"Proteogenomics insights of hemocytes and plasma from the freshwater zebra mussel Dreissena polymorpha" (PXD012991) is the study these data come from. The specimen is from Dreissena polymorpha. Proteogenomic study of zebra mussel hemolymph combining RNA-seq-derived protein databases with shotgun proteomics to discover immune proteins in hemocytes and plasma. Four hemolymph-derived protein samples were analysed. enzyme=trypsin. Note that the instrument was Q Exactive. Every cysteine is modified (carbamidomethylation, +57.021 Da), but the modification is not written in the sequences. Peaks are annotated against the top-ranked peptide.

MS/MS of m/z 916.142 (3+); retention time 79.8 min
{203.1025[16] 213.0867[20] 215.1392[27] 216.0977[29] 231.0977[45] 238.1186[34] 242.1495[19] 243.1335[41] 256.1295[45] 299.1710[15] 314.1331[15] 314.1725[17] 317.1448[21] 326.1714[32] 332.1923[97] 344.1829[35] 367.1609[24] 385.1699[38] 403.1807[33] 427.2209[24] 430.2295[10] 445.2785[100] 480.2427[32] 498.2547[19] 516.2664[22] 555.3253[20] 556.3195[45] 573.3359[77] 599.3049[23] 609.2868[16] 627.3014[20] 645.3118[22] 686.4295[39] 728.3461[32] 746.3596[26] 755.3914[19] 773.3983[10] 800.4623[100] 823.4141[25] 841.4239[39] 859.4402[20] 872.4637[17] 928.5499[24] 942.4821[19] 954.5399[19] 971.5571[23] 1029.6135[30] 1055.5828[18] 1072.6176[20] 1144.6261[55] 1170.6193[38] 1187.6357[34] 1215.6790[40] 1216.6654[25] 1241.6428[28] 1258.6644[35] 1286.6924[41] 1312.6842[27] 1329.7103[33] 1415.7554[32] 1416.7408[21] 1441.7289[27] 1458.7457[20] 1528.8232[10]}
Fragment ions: nothing assigned
Putative IDs: no confident match